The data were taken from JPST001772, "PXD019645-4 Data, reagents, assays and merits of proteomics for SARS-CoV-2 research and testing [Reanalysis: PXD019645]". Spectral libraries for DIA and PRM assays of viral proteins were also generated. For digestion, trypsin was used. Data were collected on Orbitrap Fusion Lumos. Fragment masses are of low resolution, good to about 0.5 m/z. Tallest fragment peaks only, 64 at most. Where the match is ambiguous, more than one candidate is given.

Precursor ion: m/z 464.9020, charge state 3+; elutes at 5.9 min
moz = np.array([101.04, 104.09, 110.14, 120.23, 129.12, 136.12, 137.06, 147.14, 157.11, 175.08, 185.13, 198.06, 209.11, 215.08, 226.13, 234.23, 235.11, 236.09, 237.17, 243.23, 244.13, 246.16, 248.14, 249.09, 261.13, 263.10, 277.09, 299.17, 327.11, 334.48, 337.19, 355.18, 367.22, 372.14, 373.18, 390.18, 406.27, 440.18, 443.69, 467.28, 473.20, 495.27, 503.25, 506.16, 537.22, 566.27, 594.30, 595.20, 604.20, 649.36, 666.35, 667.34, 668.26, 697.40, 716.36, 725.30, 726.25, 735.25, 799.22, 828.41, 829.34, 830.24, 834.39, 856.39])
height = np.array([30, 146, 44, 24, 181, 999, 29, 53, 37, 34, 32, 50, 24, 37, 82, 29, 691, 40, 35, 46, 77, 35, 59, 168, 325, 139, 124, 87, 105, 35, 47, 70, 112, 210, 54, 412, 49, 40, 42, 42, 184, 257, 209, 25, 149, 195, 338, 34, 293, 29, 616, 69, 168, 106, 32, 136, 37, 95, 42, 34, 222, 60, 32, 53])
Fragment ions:
390.18 → y4+
594.30 → b5+
495.27 → b4+
372.14 → y4-H2O+
129.12 → a1+
668.26 → y6+
537.22 → y5+
104.09 → Imm-M
725.30 → b6+
367.22 → b3+
226.13 → a2+
248.14 → b4++
856.39 → b7+
799.22 → y7+
467.28 → a4+
157.11 → y1-H2O+
726.25 → b6+ isotope
246.16 → y2+
175.08 → y1+
595.20 → b5+ isotope
Proposed peptide: RPIQVMMM(ox)GSAR
Match confidence: confident
Precursor error: +0.4 ppm
Intensity explained: 31%
Bonds covered: 8 of 11
Observed mass: 1391.684 Da
Stretches of unproven order: R1-I3, G9-S10